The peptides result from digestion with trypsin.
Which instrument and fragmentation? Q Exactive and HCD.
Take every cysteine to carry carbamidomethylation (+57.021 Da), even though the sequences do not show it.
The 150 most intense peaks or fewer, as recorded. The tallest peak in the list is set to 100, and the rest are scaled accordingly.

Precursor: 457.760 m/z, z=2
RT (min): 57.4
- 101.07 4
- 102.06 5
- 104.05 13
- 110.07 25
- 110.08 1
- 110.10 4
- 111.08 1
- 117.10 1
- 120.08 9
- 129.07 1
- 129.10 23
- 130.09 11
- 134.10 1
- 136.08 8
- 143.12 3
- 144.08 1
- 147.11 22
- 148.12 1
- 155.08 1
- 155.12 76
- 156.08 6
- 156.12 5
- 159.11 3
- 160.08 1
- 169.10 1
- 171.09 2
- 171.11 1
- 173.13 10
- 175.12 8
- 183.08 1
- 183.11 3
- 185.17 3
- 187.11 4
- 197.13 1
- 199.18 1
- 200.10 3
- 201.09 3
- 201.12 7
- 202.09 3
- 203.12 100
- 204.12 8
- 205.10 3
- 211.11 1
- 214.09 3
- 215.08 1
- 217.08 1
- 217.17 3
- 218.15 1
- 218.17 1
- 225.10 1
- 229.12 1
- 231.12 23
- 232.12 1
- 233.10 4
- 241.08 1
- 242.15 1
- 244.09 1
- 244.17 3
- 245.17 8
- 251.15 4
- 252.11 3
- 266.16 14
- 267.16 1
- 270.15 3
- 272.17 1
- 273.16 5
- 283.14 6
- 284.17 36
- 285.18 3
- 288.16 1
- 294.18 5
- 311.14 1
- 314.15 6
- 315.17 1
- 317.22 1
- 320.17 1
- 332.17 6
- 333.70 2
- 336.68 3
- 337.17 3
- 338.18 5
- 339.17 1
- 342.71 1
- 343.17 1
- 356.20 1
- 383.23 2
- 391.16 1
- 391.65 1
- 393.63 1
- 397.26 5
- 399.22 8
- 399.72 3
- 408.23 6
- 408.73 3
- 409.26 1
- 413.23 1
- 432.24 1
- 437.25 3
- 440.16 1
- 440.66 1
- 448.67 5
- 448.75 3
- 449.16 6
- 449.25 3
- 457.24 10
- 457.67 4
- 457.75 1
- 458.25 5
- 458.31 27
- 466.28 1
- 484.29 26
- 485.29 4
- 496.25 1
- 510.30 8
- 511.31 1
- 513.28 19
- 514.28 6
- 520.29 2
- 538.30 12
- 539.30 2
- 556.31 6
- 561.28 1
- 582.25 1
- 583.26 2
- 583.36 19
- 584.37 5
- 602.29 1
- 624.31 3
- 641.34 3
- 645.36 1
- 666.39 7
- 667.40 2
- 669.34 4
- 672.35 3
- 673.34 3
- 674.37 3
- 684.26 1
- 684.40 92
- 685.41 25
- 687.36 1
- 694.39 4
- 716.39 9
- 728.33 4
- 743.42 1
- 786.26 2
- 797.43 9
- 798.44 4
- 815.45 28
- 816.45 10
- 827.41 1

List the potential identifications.
VMTVSLHK (very high, 99%)

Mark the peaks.
m/z 147.11: y_1
m/z 284.17: y_2
m/z 397.26: y_3
m/z 484.29: y_4
m/z 583.36: y_5
m/z 684.40: y_6
m/z 342.71: y_6²⁺
m/z 815.45: y_7
m/z 408.23: y_7²⁺
m/z 231.12: b_2
m/z 332.17: b_3
m/z 129.10: y_1-H2O
m/z 130.09: y_1-NH3
m/z 266.16: y_2-H2O
m/z 466.28: y_4-H2O
m/z 666.39: y_6-H2O
m/z 333.70: y_6-H2O²⁺
m/z 797.43: y_7-H2O
m/z 399.22: y_7-H2O²⁺
m/z 314.15: b_3-H2O
m/z 413.23: b_4-H2O
m/z 203.12: a_2
m/z 448.75: precursor-H2O²⁺
m/z 159.11: int(VS-CO)
m/z 169.10: int(VS-H2O)
m/z 173.13: int(TV-CO)
m/z 183.11: int(TV-H2O)
m/z 187.11: int(VS)
m/z 201.12: int(TV)
m/z 205.10: int(MT-CO)
m/z 215.08: int(MT-H2O)
m/z 233.10: int(MT)
m/z 251.15: int(LH)
m/z 338.18: int(SLH)
m/z 437.25: int(VSLH)
m/z 104.05: imm M
m/z 110.07: imm H
m/z 111.08: imm H 13C
m/z 148.12: y_1 13C
m/z 204.12: a_2 13C
m/z 232.12: b_2 13C
m/z 267.16: y_2-H2O 13C
m/z 285.18: y_2 13C
m/z 399.72: y_7-H2O²⁺ 13C
m/z 408.73: y_7²⁺ 13C
m/z 449.25: precursor-H2O²⁺ 13C
m/z 485.29: y_4 13C
m/z 667.40: y_6-H2O 13C
m/z 685.41: y_6 13C
m/z 798.44: y_7-H2O 13C
m/z 816.45: y_7 13C